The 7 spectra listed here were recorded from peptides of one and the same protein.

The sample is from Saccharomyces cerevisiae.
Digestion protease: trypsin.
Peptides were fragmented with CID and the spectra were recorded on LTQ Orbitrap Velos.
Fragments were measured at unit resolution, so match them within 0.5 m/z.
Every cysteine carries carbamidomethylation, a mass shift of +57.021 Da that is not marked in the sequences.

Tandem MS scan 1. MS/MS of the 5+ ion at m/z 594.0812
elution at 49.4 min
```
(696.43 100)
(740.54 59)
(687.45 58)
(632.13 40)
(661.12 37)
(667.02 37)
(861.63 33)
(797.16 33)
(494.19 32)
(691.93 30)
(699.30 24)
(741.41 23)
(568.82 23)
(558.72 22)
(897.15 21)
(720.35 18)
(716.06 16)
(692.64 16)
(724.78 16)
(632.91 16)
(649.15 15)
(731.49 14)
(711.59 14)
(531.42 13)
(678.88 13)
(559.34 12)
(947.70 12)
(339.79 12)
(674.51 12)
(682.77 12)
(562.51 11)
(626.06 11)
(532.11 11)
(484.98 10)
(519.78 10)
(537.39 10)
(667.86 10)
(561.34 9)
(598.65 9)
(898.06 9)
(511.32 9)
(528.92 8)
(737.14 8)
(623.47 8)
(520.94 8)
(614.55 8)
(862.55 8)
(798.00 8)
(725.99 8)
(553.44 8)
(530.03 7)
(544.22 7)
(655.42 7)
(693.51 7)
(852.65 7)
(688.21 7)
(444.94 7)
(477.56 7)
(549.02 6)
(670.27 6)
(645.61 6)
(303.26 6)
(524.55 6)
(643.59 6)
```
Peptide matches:
  ANSDKELNNSTAEIFSEAHDDFVEKR | confident
Fragment matches: y12++ = 740.54, b19+++ or b13++ = 687.45, y16+++ = 632.13, y17+++ = 661.12, y11++ = 667.02, y14++ or b16++ = 861.63, y13++ = 797.16, b9++ = 494.19, y18+++ = 699.30, y15++ = 897.15, y4 = 531.42, y16++ = 947.70, y5++ = 339.79, b10++ = 537.39, b12++ or y10++ = 623.47, y2 = 303.26

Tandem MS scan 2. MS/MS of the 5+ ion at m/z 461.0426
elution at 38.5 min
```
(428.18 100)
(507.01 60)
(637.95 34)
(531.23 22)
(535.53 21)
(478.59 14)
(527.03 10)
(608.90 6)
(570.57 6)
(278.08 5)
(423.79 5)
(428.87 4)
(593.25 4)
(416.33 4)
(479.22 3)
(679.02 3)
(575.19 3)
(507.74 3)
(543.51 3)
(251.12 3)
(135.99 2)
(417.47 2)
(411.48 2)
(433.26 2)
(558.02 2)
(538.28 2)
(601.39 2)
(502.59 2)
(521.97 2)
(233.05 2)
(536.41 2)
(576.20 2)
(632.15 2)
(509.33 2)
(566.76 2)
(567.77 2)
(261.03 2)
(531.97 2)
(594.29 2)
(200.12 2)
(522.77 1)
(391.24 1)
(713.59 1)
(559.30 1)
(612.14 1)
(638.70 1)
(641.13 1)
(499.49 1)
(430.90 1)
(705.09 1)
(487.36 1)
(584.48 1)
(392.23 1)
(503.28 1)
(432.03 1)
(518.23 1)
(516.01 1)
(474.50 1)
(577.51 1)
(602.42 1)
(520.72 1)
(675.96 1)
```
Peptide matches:
  YNISDSRPHVQQFQNAIRK | confident
Fragment matches: y16+++ = 637.95, b9++ = 535.53, b9-H2O++ = 527.03, b2 = 278.08, b5 = 593.25, y3 = 416.33, b5-H2O = 575.19, y5 = 601.39, b5 13C = 594.29, y5 13C = 602.42

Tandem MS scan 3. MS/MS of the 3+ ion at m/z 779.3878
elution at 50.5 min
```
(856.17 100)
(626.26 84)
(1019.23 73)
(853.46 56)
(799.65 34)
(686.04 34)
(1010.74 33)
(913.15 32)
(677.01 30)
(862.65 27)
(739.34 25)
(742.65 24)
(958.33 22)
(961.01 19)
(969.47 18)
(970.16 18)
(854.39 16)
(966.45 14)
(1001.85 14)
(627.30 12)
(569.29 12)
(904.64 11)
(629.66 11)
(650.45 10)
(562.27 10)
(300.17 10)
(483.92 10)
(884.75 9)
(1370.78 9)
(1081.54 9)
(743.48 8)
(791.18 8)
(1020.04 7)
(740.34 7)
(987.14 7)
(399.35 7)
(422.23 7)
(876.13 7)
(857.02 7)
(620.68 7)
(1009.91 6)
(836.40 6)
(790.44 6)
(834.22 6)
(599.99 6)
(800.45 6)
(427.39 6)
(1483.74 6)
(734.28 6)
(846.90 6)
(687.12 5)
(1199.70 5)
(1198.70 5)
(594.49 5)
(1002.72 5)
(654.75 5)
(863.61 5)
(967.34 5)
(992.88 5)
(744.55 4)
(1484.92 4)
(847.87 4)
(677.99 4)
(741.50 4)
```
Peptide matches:
  IWVLTGDRQETAINIGM(ox)SCR | confident
Fragment matches: b15++ = 856.17, y5 = 626.26, y18++ = 1019.23, y7 = 853.46, b14++ = 799.65, b12++ = 686.04, y16++ = 913.15, b12-H2O++ = 677.01, y15++ = 862.65, y6 = 739.34, b13++ = 742.65, b17++ = 958.33, y17++ = 969.47, y7 13C = 854.39, y8 = 966.45, b18++ = 1001.85, y5 13C = 627.30, y4 = 569.29, b11++ = 650.45, b2 = 300.17, y8++ = 483.92, b16++ = 884.75, b12 = 1370.78, b19++ = 1081.54, y6 13C = 740.34, b3 = 399.35, y3 = 422.23, y7-NH3 = 836.40, b14-H2O++ = 790.44, b10++ = 599.99, y7++ = 427.39, b13 = 1483.74, b10 = 1198.70, y8 13C = 967.34, b13 13C = 1484.92

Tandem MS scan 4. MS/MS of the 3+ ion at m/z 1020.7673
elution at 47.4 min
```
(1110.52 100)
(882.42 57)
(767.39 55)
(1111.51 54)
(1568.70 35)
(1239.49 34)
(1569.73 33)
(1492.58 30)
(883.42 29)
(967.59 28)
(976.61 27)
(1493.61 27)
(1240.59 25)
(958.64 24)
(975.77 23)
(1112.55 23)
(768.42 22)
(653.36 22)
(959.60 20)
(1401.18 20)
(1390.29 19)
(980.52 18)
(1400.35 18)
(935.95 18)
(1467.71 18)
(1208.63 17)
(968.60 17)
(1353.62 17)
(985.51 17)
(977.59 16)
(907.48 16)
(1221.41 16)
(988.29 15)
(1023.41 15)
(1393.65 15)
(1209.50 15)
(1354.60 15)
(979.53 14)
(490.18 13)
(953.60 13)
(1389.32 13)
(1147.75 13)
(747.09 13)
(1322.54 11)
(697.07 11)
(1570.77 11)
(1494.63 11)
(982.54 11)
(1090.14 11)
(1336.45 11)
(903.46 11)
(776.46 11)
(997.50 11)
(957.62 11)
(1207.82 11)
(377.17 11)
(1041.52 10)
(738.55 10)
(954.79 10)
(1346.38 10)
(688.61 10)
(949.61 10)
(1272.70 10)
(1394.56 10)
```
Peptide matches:
  GPESFEM(ox)NHYNAVTNNELDDNYLDSR | confident
Fragment matches: y9 = 1110.52, y7 = 882.42, y6 = 767.39, y9 13C = 1111.51, y13 = 1568.70, y10 = 1239.49, y13 13C = 1569.73, b13 = 1492.58, y7 13C = 883.42, b13 13C = 1493.61, y10 13C = 1240.59, y6 13C = 768.42, y5 = 653.36, b24++ = 1400.35, y12 = 1467.71, b10 = 1208.63, y11 = 1353.62, b18-H2O++ = 1023.41, b12 = 1393.65, b10 13C = 1209.50, y11 13C = 1354.60, y4 = 490.18, y23++ = 1389.32, b20++ = 1147.75, b13++ = 747.09, b11 = 1322.54, b19++ = 1090.14, y8 = 997.50, y20++ = 1207.82, y3 = 377.17, b12 13C = 1394.56

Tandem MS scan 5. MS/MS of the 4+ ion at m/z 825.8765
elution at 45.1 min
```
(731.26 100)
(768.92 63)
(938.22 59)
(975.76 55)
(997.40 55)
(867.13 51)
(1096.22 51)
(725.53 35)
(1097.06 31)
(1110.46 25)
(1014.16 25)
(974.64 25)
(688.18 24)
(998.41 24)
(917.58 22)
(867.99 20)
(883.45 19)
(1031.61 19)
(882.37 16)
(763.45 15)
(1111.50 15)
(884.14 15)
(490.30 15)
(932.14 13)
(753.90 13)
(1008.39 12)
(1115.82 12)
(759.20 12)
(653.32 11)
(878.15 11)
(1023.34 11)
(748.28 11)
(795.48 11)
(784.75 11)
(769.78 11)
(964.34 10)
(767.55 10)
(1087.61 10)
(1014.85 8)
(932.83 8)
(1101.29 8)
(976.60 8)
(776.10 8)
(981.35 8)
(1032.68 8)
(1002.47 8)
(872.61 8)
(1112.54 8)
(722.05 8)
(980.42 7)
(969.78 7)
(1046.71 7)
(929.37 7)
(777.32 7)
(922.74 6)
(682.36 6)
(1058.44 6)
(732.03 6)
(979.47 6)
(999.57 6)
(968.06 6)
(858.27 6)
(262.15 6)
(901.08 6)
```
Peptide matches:
  KKGPESFEMNHYNAVTNNELDDNYLDSR | confident
Fragment matches: b19+++ = 731.26, b20+++ = 768.92, b24+++ = 938.22, b25+++ = 975.76, y8 = 997.40, b15++ = 867.13, b19++ = 1096.22, y9 = 1110.46, b26+++ = 1014.16, b17++ = 974.64, b18+++ = 688.18, y8 13C = 998.41, b16++ = 917.58, b18++ = 1031.61, y7 = 882.37, y9 13C = 1111.50, y4 = 490.30, y17++ = 1008.39, y5 = 653.32, y13++ = 784.75, y24+++ = 964.34, y6 = 767.55, y8-NH3 = 980.42, y8-H2O = 979.47, y2 = 262.15

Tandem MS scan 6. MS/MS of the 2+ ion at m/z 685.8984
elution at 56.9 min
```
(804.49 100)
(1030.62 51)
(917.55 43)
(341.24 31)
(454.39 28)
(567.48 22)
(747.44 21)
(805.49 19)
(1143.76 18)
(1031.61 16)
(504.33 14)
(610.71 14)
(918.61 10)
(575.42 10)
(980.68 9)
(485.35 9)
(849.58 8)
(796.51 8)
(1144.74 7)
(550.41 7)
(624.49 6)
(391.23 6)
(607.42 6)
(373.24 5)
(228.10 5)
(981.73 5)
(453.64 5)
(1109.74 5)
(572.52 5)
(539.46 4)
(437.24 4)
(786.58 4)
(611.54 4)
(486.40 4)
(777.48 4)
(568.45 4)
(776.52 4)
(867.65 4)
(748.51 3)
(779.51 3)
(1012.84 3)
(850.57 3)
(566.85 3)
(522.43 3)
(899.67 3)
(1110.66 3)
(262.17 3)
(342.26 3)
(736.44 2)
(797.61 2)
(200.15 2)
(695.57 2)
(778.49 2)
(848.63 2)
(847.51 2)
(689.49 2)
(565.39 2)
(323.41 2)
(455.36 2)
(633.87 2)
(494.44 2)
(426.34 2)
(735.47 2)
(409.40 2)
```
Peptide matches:
  NLILIGATAIEDK | confident
Fragment matches: y8 = 804.49, y10 = 1030.62, y9 = 917.55, b3 = 341.24, b4 = 454.39, b5 = 567.48, y7 = 747.44, y8 13C = 805.49, y11 = 1143.76, y10 13C = 1031.61, y4 = 504.33, y9 13C = 918.61, y5 = 575.42, b10 = 980.68, b9-H2O = 849.58, b8 = 796.51, y11 13C = 1144.74, b5-NH3 = 550.41, b6 = 624.49, y3 = 391.23, b6-NH3 = 607.42, y3-H2O = 373.24, b2 = 228.10, b10 13C = 981.73, b11 = 1109.74, y11++ = 572.52, a5 = 539.46, b4-NH3 = 437.24, b5 13C = 568.45, b9 = 867.65, y7 13C = 748.51, b8-NH3 = 779.51, b11 13C = 1110.66, y2 = 262.17, b8 13C = 797.61, a2 = 200.15, b7 = 695.57, b3-H2O = 323.41, b4 13C = 455.36, a4 = 426.34

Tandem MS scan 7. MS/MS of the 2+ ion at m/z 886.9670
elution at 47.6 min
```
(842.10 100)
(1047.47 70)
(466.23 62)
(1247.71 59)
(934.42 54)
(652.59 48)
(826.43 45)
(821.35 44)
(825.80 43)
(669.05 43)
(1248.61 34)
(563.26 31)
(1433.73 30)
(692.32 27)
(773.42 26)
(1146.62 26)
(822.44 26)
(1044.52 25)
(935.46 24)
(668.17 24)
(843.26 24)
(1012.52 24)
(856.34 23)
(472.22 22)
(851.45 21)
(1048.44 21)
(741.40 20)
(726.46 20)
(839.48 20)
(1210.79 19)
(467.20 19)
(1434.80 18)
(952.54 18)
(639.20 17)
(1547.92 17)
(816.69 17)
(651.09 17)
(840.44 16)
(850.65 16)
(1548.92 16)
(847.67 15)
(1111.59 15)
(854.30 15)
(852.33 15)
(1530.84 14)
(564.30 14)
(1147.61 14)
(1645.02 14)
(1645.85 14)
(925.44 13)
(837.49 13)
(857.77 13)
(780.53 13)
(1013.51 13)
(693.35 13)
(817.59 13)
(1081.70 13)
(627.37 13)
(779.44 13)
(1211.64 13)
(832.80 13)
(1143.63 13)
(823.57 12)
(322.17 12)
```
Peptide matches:
  KPNSVTVLLEETGEEK | confident
Fragment matches: y9 = 1047.47, y11 = 1247.71, y8 = 934.42, y7 = 821.35, y11 13C = 1248.61, y5 = 563.26, y13 = 1433.73, y6 = 692.32, y10 = 1146.62, y8 13C = 935.46, y9 13C = 1048.44, b7 = 726.46, b8 = 839.48, b11 = 1210.79, y13 13C = 1434.80, b9 = 952.54, y14 = 1547.92, y14 13C = 1548.92, y5 13C = 564.30, y10 13C = 1147.61, y6 13C = 693.35, b10 = 1081.70, b6 = 627.37, b11 13C = 1211.64, b3-H2O = 322.17

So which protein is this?
Phospholipid-transporting ATPase DRS2 (DRS2, P39524).

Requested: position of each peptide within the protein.
KKGPESFEMNHYNAVTNNELDDNYLDSR (128-155), GPESFEMNHYNAVTNNELDDNYLDSR (130-155), ANSDKELNNSTAEIFSEAHDDFVEKR (273-298), KPNSVTVLLEETGEEK (673-688), NLILIGATAIEDK (800-812), IWVLTGDRQETAINIGMSCR (831-850), YNISDSRPHVQQFQNAIRK (1244-1262).

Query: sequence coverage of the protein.
They account for 122 of the protein's 1355 residues (9%).